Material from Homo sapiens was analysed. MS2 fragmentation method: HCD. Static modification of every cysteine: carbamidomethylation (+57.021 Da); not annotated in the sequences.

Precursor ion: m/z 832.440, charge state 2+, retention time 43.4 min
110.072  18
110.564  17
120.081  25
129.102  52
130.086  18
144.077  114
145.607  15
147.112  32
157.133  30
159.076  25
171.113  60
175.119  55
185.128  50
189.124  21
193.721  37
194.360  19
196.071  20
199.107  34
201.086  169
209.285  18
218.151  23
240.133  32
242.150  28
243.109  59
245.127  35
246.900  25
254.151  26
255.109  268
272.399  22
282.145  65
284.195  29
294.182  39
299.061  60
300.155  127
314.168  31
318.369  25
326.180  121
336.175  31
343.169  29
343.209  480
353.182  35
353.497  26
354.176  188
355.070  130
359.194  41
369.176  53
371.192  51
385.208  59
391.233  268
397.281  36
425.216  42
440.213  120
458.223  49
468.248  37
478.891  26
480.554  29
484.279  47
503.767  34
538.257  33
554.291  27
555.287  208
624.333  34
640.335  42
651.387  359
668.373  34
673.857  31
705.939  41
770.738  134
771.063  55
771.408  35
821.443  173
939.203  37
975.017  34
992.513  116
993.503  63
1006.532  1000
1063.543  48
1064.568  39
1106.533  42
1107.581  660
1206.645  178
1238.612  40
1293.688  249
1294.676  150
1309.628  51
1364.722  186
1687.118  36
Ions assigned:
y1	175.12
y3	343.21
y5	555.29
y10	1006.53
y10 2+	503.77
y11	1107.58
y11 2+	554.29
y13	1293.69
y14	1364.72
b2	201.09
b3	300.16
b4	371.19
b5	458.22
b13	1206.65
y3-NH3	326.18
y5-NH3	538.26
y14-H2O 2+	673.86
b3-H2O	282.15
b4-H2O	353.18
b5-H2O	440.21
b7-H2O	640.34
b11-H2O	992.51
AS internal	159.08
AV internal	171.11
TP internal	199.11
AVA internal	242.15
GPV internal	254.15
PVP internal	294.18
ASVT internal	359.19
SVTP internal	385.21
Best match: EAVASVTPTGPVPDPAR (high)
Modified residues: none; Molecular formula: C72H118N20O25; Monoisotopic mass: 1662.8577 Da; Measured neutral mass: 1662.865 Da; Order not fixed by the main ion series: E1-A2, P8-V12, P15-A16